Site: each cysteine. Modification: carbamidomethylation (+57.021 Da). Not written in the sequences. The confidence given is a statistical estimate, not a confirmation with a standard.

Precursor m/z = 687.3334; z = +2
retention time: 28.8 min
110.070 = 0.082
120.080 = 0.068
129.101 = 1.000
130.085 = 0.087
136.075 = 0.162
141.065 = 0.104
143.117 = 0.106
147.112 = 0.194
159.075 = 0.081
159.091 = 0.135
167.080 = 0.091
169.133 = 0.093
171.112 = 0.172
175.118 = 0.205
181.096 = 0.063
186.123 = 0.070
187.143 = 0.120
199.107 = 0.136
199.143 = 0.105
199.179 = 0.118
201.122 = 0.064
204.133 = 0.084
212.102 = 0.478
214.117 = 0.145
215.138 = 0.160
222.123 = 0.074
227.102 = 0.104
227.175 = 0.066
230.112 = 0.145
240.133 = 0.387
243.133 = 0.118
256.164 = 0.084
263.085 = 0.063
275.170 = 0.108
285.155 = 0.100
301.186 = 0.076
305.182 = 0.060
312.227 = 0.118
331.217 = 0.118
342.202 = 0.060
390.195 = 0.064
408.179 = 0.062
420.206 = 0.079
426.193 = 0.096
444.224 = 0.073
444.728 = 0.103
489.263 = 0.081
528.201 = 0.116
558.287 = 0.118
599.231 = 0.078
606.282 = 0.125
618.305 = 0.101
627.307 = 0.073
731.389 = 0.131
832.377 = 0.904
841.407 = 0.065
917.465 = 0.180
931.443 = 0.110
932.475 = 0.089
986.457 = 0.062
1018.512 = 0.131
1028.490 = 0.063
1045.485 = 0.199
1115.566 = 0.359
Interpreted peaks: y1 +K = 147.11; y3 +AS = 305.18; y4 +D = 420.21; y5 +W = 606.28; y7 +PE = 832.38; y8 +V = 931.44; y9 +N = 1045.49; b2 +GT = 159.08; b3 +A = 230.11; y1-18 = 129.10; y1-17 = 130.09; y7-17^2 = 408.18; b2-18 = 141.07; b3-18 = 212.10; b5-17 = 426.19; int AVN = 285.16; int PEWD = 528.20; Imm-W = 159.09
Sequences that fit: {"GTAVNVPEWDASK": "90%"}
Mass error: -7.3 ppm | Intensity explained: 44% | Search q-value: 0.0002 | Measured neutral mass: 1372.652 Da | Stretches of unproven order: G1-T2, P7-E8, A11-S12
Likely also present: EKPTWLEVDAGK [z=2] - y2 = 204.13; y3 = 275.17; y4 = 390.20; y5 = 489.26; y6 = 618.31; y7 = 731.39; y8 = 917.47; y9 = 1018.51; y10 = 1115.57

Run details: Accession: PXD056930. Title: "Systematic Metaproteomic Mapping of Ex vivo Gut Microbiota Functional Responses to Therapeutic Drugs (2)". The proteins underwent trypsin digestion. MS instrument: Orbitrap Exploris 480 | fragmentation: HCD.